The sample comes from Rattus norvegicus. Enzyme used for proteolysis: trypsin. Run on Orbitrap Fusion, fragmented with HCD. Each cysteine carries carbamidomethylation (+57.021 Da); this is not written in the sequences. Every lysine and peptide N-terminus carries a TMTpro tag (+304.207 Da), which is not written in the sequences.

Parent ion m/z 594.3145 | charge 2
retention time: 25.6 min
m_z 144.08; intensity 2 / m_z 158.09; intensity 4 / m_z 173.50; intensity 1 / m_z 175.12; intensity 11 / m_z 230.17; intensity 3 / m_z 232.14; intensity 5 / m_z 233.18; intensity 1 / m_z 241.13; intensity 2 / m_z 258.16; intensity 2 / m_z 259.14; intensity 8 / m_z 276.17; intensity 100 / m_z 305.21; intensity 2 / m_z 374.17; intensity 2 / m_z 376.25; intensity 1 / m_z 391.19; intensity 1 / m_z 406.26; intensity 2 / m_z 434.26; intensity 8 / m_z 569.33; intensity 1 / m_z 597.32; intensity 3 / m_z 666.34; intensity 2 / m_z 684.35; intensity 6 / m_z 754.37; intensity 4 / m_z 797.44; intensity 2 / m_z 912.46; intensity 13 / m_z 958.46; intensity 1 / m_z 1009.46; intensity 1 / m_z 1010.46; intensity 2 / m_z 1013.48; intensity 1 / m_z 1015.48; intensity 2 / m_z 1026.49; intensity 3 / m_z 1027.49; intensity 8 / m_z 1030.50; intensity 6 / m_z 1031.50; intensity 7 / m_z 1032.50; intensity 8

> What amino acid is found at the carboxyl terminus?
Residue: arginine (R).

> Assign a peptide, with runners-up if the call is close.
EYSLDTR [firm]

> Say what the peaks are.
158.09 y1-NH3; 175.12 y1; 258.16 y2-H2O; 259.14 y2-NH3; 276.17 y2; 305.21 whole tag; 374.17 y3-NH3; 391.19 y3; 406.26 a1; 434.26 b1; 569.33 a2; 597.32 b2; 666.34 b3-H2O; 684.35 b3; 754.37 y6; 797.44 b4; 912.46 b5

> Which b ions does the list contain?
b1, b2, b3, b4 and b5.

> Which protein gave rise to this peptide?
Superkiller complex protein 8 (Skic8, Q4V7A0), residues 141 to 147.

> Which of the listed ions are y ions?
y1, y2, y3 and y6.